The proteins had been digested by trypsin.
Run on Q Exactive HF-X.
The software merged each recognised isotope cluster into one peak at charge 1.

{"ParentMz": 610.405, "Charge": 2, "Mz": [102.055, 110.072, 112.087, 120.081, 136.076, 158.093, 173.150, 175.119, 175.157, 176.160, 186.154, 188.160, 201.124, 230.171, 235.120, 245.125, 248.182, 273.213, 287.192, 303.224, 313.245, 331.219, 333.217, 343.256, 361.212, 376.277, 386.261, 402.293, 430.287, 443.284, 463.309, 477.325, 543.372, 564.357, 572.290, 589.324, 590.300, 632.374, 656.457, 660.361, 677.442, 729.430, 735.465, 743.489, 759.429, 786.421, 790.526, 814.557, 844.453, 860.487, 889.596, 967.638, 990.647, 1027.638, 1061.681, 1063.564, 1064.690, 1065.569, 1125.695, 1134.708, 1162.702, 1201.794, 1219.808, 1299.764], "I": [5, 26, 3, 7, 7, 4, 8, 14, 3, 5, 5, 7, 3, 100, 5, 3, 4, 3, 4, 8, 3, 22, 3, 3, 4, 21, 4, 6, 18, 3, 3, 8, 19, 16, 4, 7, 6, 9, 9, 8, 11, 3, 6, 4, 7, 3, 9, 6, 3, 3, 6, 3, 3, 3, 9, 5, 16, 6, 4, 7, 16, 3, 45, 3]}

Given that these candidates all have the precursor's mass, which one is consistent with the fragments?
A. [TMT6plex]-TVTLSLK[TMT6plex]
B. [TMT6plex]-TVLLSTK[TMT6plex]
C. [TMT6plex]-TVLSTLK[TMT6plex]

Answer: B, [TMT6plex]-TVLLSTK[TMT6plex]. b and y ions matched: 5 for A, 11 for B and 7 for C.

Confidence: 0.99
What each peak is:
cleaved tag: 230.171
a1: 303.224
b1: 331.219
y1: 376.277
a2: 402.293
b2: 430.287
y2: 477.325
b3: 543.372
y3: 564.357
b4: 656.457
y4: 677.442
b5: 743.489
y5: 790.526
y6: 889.596
parent: 1219.808